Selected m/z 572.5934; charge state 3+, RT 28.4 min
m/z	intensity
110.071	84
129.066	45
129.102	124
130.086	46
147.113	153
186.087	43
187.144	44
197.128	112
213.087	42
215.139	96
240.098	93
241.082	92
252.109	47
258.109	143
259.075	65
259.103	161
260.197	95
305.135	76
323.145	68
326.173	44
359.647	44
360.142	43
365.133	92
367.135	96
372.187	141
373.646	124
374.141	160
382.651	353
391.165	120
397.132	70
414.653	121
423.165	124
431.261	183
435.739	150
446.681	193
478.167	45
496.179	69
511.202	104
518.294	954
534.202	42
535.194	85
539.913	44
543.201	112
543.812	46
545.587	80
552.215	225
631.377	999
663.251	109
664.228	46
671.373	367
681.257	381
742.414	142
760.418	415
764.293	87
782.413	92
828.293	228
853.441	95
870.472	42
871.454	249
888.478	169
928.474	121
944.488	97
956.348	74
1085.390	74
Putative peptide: GQHNDEM[Oxidation]QELSGNIK
Est. probability: 99%
Molecular formula: C68H110N22O28S | Calculated mass: 1714.7581 Da | Bonds covered: 11 of 14 | Protein match: Coiled-coil domain-containing protein 102B (CCDC102B, Q68D86) | Location: 318-332 | Observed mass: 1714.758 Da
Peak identities: 110.071 [imm H], 129.102 [y1-H2O], 130.086 [y1-NH3], 147.113 [y1], 186.087 [b2], 240.098 [int(QE-H2O)], 252.109 [int(HN)], 258.109 [int(QE)], 259.103 [int(SGN)], 260.197 [y2], 305.135 [b3-H2O], 323.145 [b3], 367.135 [int(HND)], 372.187 [int(LSGN)], 414.653 [b7++], 431.261 [y4], 435.739 [y8-H2O++], 496.179 [int(HNDE)], 518.294 [y5], 534.202 [b5-H2O], 535.194 [b5-NH3], 543.201 [b9++], 552.215 [b5], 631.377 [y6], 663.251 [b6-H2O], 664.228 [b6-NH3], 681.257 [b6], 742.414 [y7-H2O], 760.418 [y7], 764.293 [b7-CH4SO], 828.293 [b7], 870.472 [y8-H2O], 871.454 [y8-NH3], 888.478 [y8], 956.348 [b8], 1085.390 [b9]

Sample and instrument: Sample origin: Homo sapiens. Fragmented using HCD.